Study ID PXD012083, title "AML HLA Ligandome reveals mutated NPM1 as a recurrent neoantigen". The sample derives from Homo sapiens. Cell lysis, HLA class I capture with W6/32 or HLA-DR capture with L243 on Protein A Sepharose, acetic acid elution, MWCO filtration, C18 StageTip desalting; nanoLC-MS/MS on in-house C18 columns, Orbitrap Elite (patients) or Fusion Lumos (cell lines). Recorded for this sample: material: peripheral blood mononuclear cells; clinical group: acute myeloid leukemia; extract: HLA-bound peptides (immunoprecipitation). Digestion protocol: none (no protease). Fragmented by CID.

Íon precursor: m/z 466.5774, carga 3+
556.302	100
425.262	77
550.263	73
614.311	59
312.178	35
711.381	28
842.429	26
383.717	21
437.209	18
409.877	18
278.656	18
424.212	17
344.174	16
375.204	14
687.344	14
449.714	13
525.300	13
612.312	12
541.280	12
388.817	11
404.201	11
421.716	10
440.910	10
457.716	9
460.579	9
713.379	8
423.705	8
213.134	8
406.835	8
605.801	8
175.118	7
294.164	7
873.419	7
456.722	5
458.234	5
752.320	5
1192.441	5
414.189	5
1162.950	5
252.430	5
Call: GIKPEWMMIHR
Confidence: confident
PTMs: none
Molecular formula: C63H100N18O14S2
Precursor mass error: -0.3 ppm
Cleavages seen: 8 of 10
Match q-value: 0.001
Precursor neutral mass: 1396.710 Da
Order not shown by the fragments: G1-I2, P4-E5
Ions assigned: y4+ = 556.302 | y3+ = 425.262 | y8++ = 550.263 | y9++ = 614.311 | y2+ = 312.178 | b6+ = 711.381 | b7+ = 842.429 | y6++ = 437.209 | y9+++ = 409.877 | y4++ = 278.656 | y5++ = 344.174 | y5+ = 687.344 | b5+ = 525.300 | b10++ = 612.312 | internal-KPEW = 541.280 | b7++ = 421.716 | precursor-H2O+++ = 460.579 | y3++ = 213.134 | y9-NH3++ = 605.801 | y1+ = 175.118 | y6+ = 873.419